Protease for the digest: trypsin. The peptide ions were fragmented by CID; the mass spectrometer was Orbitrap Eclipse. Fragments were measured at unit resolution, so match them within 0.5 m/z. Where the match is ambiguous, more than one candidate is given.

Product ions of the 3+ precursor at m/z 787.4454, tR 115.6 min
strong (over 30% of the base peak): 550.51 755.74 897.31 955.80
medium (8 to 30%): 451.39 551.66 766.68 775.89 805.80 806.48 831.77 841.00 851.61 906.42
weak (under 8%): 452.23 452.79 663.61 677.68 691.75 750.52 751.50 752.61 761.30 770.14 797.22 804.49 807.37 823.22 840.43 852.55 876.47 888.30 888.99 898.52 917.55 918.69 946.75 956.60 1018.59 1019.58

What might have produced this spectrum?
(+304.21)-ASDIILTDDNFTSIVK(+304.21)
Confidence: firm

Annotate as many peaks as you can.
[(451.39, "y1"), (452.23, "y1 isotope"), (550.51, "y2"), (551.66, "y2 isotope"), (750.52, "y4"), (751.50, "y4 isotope"), (755.74, "b11++"), (804.49, "b5"), (805.80, "b12++"), (851.61, "y5"), (852.55, "y5 isotope"), (897.31, "b14-H2O++"), (906.42, "b14++"), (917.55, "b6"), (918.69, "b6 isotope"), (955.80, "b15++"), (1018.59, "b7"), (1019.58, "b7 isotope")]

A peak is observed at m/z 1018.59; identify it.
m/z 1018.59 represents b7, namely the first 7 residues (ASDIILT), charge 1+.